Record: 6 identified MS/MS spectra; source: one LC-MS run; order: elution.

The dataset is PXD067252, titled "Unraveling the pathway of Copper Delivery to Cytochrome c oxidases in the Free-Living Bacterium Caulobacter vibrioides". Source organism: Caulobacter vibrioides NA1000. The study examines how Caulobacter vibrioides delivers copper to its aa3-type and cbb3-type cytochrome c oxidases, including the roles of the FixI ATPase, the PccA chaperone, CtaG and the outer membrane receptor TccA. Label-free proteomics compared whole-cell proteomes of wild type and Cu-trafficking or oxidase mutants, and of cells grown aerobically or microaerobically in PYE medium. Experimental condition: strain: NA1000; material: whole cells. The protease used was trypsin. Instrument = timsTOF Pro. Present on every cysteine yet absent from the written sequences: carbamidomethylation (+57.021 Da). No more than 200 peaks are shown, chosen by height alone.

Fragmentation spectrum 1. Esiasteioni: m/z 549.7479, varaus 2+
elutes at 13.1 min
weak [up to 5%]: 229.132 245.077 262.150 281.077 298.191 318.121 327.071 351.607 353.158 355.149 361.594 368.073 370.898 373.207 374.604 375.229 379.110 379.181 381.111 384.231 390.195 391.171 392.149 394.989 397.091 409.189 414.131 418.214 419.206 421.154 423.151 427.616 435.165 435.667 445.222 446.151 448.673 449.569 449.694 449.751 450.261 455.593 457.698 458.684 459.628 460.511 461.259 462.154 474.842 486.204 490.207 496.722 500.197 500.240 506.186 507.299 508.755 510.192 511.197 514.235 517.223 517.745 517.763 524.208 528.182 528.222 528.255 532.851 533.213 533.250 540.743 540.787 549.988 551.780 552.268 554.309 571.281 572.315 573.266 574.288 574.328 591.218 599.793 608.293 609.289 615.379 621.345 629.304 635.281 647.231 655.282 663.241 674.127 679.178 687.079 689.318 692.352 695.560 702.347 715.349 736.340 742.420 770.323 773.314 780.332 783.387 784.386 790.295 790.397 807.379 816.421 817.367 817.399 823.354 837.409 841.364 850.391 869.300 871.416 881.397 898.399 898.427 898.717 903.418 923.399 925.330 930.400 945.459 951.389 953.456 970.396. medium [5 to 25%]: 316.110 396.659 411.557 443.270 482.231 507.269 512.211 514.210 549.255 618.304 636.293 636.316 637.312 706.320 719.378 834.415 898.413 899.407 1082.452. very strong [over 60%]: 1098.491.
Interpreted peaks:
* 507.27 = y4+
* 636.32 = y5+ +E
* 783.39 = y6+ +F
* 898.41 = y7+ +D
* 514.24 = y8++ +E
* 316.11 = b3+ +AED
* 572.32 = y5-CH4SO+
* 618.30 = y5-H2O+
* 834.42 = y7-CH4SO+
* 881.40 = y7-NH3+
* 482.23 = y8-CH4SO++
* 540.74 = p-H2O++
* 1098.49 = p+
Proposed peptide: AEDFEGM[+15.9949]RK
Estimated confidence: highly likely, 90%
Elemental formula: C45H71N13O17S
Mass error: +0.1 ppm
Backbone bonds with an ion: 5 of 8
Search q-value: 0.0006
From protein: Methionine aminopeptidase (map, A0A0H3C9X3)

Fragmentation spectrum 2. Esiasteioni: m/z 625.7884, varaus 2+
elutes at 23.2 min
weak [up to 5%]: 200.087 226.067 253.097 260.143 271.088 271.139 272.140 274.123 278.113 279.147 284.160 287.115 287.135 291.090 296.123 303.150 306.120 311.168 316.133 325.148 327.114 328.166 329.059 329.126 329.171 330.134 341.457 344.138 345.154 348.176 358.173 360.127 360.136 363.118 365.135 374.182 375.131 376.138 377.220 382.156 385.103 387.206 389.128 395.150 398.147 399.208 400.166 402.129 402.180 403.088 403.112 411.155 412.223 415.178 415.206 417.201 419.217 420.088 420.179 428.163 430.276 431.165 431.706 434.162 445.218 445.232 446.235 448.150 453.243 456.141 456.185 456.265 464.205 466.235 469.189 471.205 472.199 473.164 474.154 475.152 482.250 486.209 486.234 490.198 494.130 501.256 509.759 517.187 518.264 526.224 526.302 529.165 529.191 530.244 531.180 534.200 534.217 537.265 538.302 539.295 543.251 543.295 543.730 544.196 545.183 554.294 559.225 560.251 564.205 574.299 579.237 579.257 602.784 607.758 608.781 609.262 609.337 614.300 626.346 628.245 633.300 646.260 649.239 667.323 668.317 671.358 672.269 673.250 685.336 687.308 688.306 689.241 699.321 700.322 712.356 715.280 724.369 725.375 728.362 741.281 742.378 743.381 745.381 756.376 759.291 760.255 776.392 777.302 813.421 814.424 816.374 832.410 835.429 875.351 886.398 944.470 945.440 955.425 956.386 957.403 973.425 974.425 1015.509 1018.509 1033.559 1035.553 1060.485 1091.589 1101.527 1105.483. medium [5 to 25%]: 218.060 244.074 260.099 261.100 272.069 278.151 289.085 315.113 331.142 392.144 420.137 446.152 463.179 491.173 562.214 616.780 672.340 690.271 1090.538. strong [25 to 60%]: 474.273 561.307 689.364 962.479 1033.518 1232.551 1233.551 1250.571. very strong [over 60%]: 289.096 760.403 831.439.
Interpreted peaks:
* 278.15 = y2+ +MK
* 377.22 = y3+ +V
* 474.27 = y4+ +P
* 561.31 = y5+ +S
* 689.36 = y6+ +Q
* 760.40 = y7+ +A
* 831.44 = y8+ +A
* 962.48 = y9+ +M
* 1033.52 = y10+ +A
* 1090.54 = y11+ +G
* 218.06 = b2+ +CG
* 289.10 = b3+ +A
* 420.14 = b4+ +M
* 491.17 = b5+ +A
* 562.21 = b6+ +A
* 690.27 = b7+ +Q
* 777.30 = b8+ +S
* 973.43 = b10+ +PV
* 260.14 = y2-H2O+
* 456.27 = y4-H2O+
* 543.30 = y5-H2O+
* 671.36 = y6-H2O+
* 672.34 = y6-NH3+
* 813.42 = y8-H2O+
* 944.47 = y9-H2O+
* 1015.51 = y10-H2O+
* 537.27 = y11-NH3++
* 271.09 = b3-H2O+
* 402.13 = b4-H2O+
* 473.16 = b5-H2O+
* 544.20 = b6-H2O+
* 673.25 = b7-NH3+
* 759.29 = b8-H2O+
* 261.10 = a3+
* 392.14 = a4+
* 463.18 = a5+
* 534.22 = a6+
* 616.78 = p-H2O++
* 1250.57 = p+
* 271.14 = internal AAQ
* 274.12 = internal AMA
* 284.16 = internal SPV
* 287.14 = internal AQS
* 328.17 = internal PVM
* 331.14 = internal GAMA
* 358.17 = internal AAQS
* 402.18 = internal MAAQ
* 814.42 = y8-H2O+ iso1
* 974.43 = b10+ iso1
Proposed peptide: CGAMAAQSPVMK
Estimated confidence: almost certain, 99%
Elemental formula: C50H87N15O16S3
Mass error: +0.4 ppm
Backbone bonds with an ion: 10 of 11
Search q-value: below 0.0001
From protein: Phosphoribosylformylglycinamidine synthase subunit PurQ (purQ, Q9A5F3)

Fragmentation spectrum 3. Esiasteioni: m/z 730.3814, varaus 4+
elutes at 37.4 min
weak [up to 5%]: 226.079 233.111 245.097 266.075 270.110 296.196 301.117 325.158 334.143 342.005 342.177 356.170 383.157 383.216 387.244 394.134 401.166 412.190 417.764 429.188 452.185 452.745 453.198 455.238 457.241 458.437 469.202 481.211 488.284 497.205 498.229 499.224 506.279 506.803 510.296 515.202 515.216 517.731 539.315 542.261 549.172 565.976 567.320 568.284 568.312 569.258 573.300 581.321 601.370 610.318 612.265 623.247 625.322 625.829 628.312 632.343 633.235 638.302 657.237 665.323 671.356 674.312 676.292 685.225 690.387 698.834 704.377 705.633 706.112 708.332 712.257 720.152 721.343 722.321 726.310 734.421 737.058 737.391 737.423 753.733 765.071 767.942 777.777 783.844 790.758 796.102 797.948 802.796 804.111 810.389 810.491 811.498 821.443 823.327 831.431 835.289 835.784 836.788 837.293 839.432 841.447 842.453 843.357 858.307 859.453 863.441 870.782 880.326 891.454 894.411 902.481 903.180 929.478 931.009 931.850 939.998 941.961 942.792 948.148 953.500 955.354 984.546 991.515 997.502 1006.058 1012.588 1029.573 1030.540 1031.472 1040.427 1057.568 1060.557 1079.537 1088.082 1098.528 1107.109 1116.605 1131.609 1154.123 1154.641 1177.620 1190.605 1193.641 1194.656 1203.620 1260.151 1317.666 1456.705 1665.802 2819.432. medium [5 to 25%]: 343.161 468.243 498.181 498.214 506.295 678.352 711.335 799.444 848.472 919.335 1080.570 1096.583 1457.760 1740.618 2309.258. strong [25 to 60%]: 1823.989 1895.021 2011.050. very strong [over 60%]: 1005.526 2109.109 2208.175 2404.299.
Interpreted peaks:
* 810.49 = y7+
* 1823.99 = y15+
* 1895.02 = y16+ +A
* 632.34 = y16+++
* 1005.53 = y17++ +D
* 2109.11 = y18+ +V
* 2208.18 = y19+ +V
* 1154.12 = y20++ +V
* 2404.30 = y21+ +P
* 1260.15 = y22++ +D
* 859.45 = y23+++ +G
* 902.48 = y24+++ +E
* 2819.43 = y25+ +N
* 343.16 = b3+ +VNE
* 515.22 = b5+ +GD
* 612.27 = b6+ +P
* 711.34 = b7+ +V
* 810.39 = b8+ +V
* 539.32 = y5-H2O+
* 1193.64 = y21-H2O++
* 383.16 = b4-NH3+
* 497.21 = b5-H2O+
* 498.18 = b5-NH3+
* 891.45 = b9-H2O+
* 270.11 = internal GDP
* 296.20 = internal PVV
* 301.12 = internal NEG
* 510.30 = internal PVVVD
* 811.50 = y7+ iso1
Proposed peptide: VNEGDPVVVDAETQEAWLRPRPDVVK
Estimated confidence: highly likely, 90%
Elemental formula: C128H204N36O42
Mass error: +1.1 ppm
Backbone bonds with an ion: 12 of 25
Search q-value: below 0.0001
From protein: phosphoenolpyruvate--protein phosphotransferase (ptsP, A0A0H3C823)

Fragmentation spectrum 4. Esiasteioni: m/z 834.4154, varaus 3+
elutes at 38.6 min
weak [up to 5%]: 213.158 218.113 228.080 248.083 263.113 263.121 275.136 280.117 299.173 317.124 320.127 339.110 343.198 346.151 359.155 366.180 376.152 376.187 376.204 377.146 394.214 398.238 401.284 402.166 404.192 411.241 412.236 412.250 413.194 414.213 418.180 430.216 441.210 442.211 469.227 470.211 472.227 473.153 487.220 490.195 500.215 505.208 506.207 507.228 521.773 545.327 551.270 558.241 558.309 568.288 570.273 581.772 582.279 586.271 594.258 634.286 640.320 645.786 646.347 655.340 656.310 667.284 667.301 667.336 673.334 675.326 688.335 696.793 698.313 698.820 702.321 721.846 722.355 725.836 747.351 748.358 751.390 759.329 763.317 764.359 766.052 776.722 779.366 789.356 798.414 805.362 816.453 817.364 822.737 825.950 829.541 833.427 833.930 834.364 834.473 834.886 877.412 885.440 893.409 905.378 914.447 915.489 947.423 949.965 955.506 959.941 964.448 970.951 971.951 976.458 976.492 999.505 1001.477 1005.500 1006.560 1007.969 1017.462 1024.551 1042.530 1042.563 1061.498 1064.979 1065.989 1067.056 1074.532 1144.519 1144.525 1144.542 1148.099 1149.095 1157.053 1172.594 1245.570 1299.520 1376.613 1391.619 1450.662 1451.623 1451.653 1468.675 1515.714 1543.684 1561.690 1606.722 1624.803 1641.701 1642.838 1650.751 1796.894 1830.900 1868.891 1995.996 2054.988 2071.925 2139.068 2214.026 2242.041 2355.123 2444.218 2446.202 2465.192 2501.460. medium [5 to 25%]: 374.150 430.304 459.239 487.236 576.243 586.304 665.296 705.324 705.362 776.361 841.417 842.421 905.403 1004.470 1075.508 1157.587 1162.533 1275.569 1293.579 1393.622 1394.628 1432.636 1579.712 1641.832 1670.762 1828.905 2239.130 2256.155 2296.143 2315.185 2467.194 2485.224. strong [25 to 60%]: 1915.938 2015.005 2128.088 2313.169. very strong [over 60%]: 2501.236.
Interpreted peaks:
* 430.30 = y4+
* 545.33 = y5+ +D
* 705.36 = y6+ +C
* 955.51 = y8+ +LH
* 1042.53 = y9+ +S
* 521.77 = y9++
* 1828.91 = y15+
* 1915.94 = y16+ +S
* 2015.01 = y17+ +V
* 2128.09 = y18+ +I
* 2256.16 = y19+ +Q
* 2313.17 = y20+ +G
* 2444.22 = y21+ +M
* 374.15 = b4+
* 487.24 = b5+ +I
* 586.30 = b6+ +V
* 673.33 = b7+ +S
* 1796.89 = b16+
* 2071.93 = b18+ +CD
* 1064.98 = b19++ +G
* 2242.04 = b20+ +I
* 2355.12 = b21+ +I
* 688.34 = y6-NH3+
* 1624.80 = y14-H2O+
* 949.97 = y16-NH3++
* 2239.13 = y19-NH3+
* 2296.14 = y20-NH3+
* 228.08 = b3-H2O+
* 469.23 = b5-H2O+
* 470.21 = b5-NH3+
* 568.29 = b6-H2O+
* 656.31 = b7-NH3+
* 459.24 = a5+
* 558.31 = a6+
* 2501.24 = p+
* 299.17 = internal GQI
* 398.24 = internal GQIV
* 430.22 = internal MGQI
Proposed peptide: GMGQIVSWSIRDESLHCDGIIK
Estimated confidence: almost certain, 99%
Elemental formula: C107H173N31O34S2
Mass error: +1.6 ppm
Backbone bonds with an ion: 15 of 21
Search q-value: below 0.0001
From protein: Ribonucleoside-diphosphate reductase subunit beta (CCNA_00261, A0A0H3C4U9)
Probably mixed in: KQDDFAAEVASMTGQA (2+), giving y2+ 218.11, y3+ 275.14, y6+ 594.26, b5+ 634.29, y7+ 665.30, b6+ 705.32, y8+ 764.36, b7+ 776.36, y9+ 893.41, b8+ 905.40, y10+ 964.45, b9+ 1004.47, b10+ 1075.51, b11+ 1162.53, b12+ 1293.58, b13+ 1394.63, b14+ 1451.65, b15+ 1579.71

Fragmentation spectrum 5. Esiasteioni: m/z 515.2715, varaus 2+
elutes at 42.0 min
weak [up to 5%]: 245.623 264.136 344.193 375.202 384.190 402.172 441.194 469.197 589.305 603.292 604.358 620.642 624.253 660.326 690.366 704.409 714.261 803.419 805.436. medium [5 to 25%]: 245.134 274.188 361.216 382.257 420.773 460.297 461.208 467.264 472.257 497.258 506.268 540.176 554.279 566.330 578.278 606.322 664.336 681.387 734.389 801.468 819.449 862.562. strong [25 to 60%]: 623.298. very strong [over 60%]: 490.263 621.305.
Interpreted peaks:
* 274.19 = y2+ +VR
* 361.22 = y3+ +S
* 490.26 = y4+ +E
* 621.31 = y5+ +M
* 734.39 = y6+ +L
* 344.19 = y3-NH3+
* 472.26 = y4-H2O+
* 603.29 = y5-H2O+
* 506.27 = p-H2O++
* 245.13 = internal LM
* 461.21 = internal LMES
Proposed peptide: [-17.0265]-QIALMESVR
Estimated confidence: almost certain, 99%
Elemental formula: C44H76N12O14S
Mass error: -3.9 ppm
Backbone bonds with an ion: 5 of 8
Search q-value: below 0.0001
From protein: Conserved hypothetical cytosolic protein (CCNA_01139, A0A0H3C6K4)

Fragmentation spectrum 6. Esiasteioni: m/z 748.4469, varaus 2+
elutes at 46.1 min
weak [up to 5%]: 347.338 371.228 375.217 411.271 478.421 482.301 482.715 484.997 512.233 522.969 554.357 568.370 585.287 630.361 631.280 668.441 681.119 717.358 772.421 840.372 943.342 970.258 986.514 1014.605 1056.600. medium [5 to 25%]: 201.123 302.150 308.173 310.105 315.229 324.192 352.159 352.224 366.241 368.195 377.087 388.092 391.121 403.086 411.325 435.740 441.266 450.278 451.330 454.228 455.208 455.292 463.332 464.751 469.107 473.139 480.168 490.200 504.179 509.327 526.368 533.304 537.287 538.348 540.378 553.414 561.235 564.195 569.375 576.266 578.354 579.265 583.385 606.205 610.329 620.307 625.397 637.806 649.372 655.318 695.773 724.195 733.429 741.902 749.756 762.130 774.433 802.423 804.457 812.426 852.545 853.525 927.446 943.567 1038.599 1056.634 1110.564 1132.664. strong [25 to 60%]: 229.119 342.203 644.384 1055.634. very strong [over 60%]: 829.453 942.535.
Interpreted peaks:
* 644.38 = y6+
* 772.42 = y8+ +GA
* 829.45 = y9+ +G
* 942.54 = y10+ +L
* 1055.63 = y11+ +L
* 229.12 = b2+ +EV
* 342.20 = b3+ +L
* 441.27 = b4+ +V
* 554.36 = b5+ +L
* 455.29 = y4-NH3+
* 812.43 = y9-NH3+
* 1038.60 = y11-NH3+
* 625.40 = y13-H2O++
* 324.19 = b3-H2O+
* 201.12 = a2+
* 1056.63 = y11+ iso1
Proposed peptide: EVLVLLGGAGDLALR
Estimated confidence: almost certain, 98%
Elemental formula: C67H118N18O20
Mass error: +1.5 ppm
Backbone bonds with an ion: 7 of 14
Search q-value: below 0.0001
From protein: Glucose-6-phosphate 1-dehydrogenase (zwf, A0A0H3C940)